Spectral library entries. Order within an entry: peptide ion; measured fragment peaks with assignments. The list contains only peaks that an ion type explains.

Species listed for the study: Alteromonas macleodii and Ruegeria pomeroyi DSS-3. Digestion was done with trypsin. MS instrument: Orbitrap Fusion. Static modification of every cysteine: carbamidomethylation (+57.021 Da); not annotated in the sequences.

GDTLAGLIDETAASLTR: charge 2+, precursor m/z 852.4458
175.1191 / 18 = y(1)
185.1285 / 8 = internal LA
187.1439 / 14 = internal TL-28
197.1285 / 10 = internal TL-18
215.1396 / 12 = internal TL
242.1498 / 14 = internal LAG
256.0931 / 22 = b(3)-18
274.1031 / 47 = b(3)
359.1921 / 9 = a(4)
369.1758 / 17 = b(4)-18
387.1872 / 13 = b(4)
430.2307 / 9 = a(5)
440.2151 / 9 = b(5)-18
458.2260 / 11 = b(5)
476.2839 / 12 = y(4)
497.2354 / 13 = b(6)-18
515.2473 / 10 = b(6)
547.3196 / 14 = y(5)
600.3309 / 7 = a(7)
610.3202 / 14 = b(7)-18
618.3608 / 16 = y(6)
628.3267 / 13 = b(7)
719.4044 / 20 = y(7)
848.4449 / 39 = y(8)
963.4720 / 89 = y(9)
1076.5581 / 93 = y(10)
1189.6372 / 23 = y(11)
1246.6635 / 100 = y(12)
1317.7028 / 48 = y(13)
How sure: firm, 99%

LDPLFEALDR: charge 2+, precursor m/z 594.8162
157.1332 / 8 = internal AL-28
158.0922 / 9 = y(1)-17
173.0918 / 4 = internal EA-28
175.1188 / 39 = y(1)
183.1489 / 73 = internal PL-28
185.1281 / 6 = internal AL
201.0866 / 6 = internal EA
201.1233 / 15 = a(2)
211.1440 / 34 = internal PL
229.1172 / 16 = b(2)
277.1175 / 6 = internal FE
326.1715 / 10 = b(3)
348.1545 / 4 = internal FEA
358.2115 / 6 = internal PLF
474.2676 / 26 = y(4)
480.7604 / 27 = y(8)(2+)
487.2555 / 6 = internal PLFE
585.2996 / 6 = y(5)-18
603.3047 / 40 = y(5)
750.3762 / 100 = y(6)
863.4589 / 33 = y(7)
960.5163 / 29 = y(8)
How sure: firm, 99%

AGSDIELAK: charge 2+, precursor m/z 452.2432
175.0714 / 15 = internal SD-28
200.1392 / 12 = y(2)-18
201.1234 / 26 = y(2)-17
203.0662 / 22 = internal SD
215.1391 / 14 = internal IE-28
216.0979 / 19 = b(3)
218.1500 / 81 = y(2)
229.1183 / 16 = internal DI
242.0770 / 22 = internal GSD-18
243.1339 / 37 = internal IE
260.0876 / 13 = internal GSD
298.1399 / 12 = internal SDI-18
313.1140 / 18 = b(4)-18
316.1501 / 15 = internal SDI
331.1251 / 16 = b(4)
331.2339 / 80 = y(3)
356.2181 / 17 = internal IEL
358.1608 / 28 = internal DIE
379.2082 / 12 = y(7)-18(2+)
407.7189 / 69 = y(8)-18(2+)
442.2679 / 27 = y(4)-18
445.1932 / 31 = internal SDIE
460.2768 / 90 = y(4)
471.2476 / 12 = internal DIEL
555.2410 / 11 = b(6)-18
573.3605 / 100 = y(5)
668.3244 / 11 = b(7)-18
688.3873 / 72 = y(6)
775.4193 / 77 = y(7)
814.4305 / 23 = y(8)-18
832.4413 / 100 = y(8)
How sure: firm, 99%

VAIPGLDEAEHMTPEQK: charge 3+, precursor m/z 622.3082
155.0812 / 36 = internal PG
171.1125 / 100 = b(2)
227.1023 / 12 = internal PE
257.1603 / 25 = y(2)-18
258.1440 / 33 = y(2)-17
268.1649 / 19 = internal IPG
275.1707 / 32 = y(2)
284.1963 / 14 = b(3)
355.1601 / 22 = internal PEQ
383.1915 / 40 = internal PGLD
386.2025 / 8 = y(3)-18
484.2408 / 11 = y(4)-17
501.2660 / 79 = y(4)
512.2337 / 12 = internal PGLDE
527.9113 / 57 = y(14)(3+)
602.3139 / 28 = y(5)
657.7840 / 10 = y(11)(2+)
714.3247 / 13 = y(12)(2+)
733.3539 / 17 = y(6)
742.8360 / 27 = y(13)(2+)
782.3569 / 13 = y(14)-18(2+)
791.3626 / 89 = y(14)(2+)
870.4120 / 21 = y(7)
999.4525 / 10 = y(8)
1070.4934 / 12 = y(9)
1199.5391 / 10 = y(10)
1314.5649 / 12 = y(11)
How sure: firm, 99%

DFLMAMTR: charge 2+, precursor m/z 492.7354
158.0920 / 5 = y(1)-17
175.1186 / 25 = y(1)
203.0843 / 5 = internal MA
217.1361 / 7 = internal LM-28
235.1072 / 100 = a(2)
245.1315 / 4 = internal LM
259.1388 / 9 = y(2)-17
263.1020 / 46 = b(2)
276.1657 / 3 = y(2)
316.1682 / 4 = internal LMA
376.1863 / 6 = b(3)
390.1794 / 5 = y(3)-17
407.2070 / 10 = y(3)
461.2184 / 3 = y(4)-17
478.2423 / 39 = y(4)
609.2831 / 67 = y(5)
722.3668 / 39 = y(6)
How sure: firm, 99%